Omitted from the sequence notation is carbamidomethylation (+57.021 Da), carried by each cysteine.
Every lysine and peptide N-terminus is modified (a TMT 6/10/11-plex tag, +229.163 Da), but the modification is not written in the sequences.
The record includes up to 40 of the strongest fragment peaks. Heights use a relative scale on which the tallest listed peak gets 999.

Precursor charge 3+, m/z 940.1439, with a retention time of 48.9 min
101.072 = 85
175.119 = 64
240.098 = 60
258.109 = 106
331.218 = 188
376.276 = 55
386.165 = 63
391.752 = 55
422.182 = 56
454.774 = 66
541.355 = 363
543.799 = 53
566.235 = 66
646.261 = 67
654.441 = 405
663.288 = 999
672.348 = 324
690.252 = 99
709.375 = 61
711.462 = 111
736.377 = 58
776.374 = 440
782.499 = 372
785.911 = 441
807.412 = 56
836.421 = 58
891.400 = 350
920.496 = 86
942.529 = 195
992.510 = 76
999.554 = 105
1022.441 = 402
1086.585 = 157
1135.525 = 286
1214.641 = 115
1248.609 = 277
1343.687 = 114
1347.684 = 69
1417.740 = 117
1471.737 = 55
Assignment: TPIIGACGSQEQVLLMDLPGSSCR
P(correct): 0.99
Other candidates: none close
Modifications: only the fixed ones; Molecular formula: C115[13C]4H201N32[15N]O39S3; Monoisotopic mass: 2817.4026 Da; Bond coverage: 20 of 23; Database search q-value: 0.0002; Source protein: Golgin B1 (Golgb1, G3V6A8); Protein's organism: Rattus norvegicus; Residues whose order the peaks leave open: P2-I3, G20-S21, S22-C23
Peaks accounted for:
| m/z | ion |
|---|---|
| 101.072 | immonium Q |
| 175.119 | y1 |
| 240.098 | int QE-H2O |
| 258.109 | int QE |
| 331.218 | b1 |
| 386.165 | int QEQ |
| 422.182 | y3 |
| 541.355 | b3 |
| 566.235 | y5 |
| 646.261 | y6-NH3 |
| 654.441 | b4 |
| 663.288 | y6 |
| 711.462 | b5 |
| 776.374 | y7 |
| 782.499 | b6 |
| 891.400 | y8 |
| 942.529 | b7 |
| 999.554 | b8 |
| 1022.441 | y9 |
| 1086.585 | b9 |
| 1135.525 | y10 |
| 1214.641 | b10 |
| 1248.609 | y11 |
| 1343.687 | b11 |
| 1347.684 | y12 |
| 1471.737 | b12 |

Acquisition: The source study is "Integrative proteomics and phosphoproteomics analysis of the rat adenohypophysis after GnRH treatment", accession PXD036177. The sample was sourced from Rattus norvegicus. Conditions of this sample: material: adenohypophysis; multiplexed conditions: negative control and GnRH (gonadorelin) treated. The protease here was trypsin. The measurements used Q Exactive HF as the mass spectrometer and HCD for fragmentation.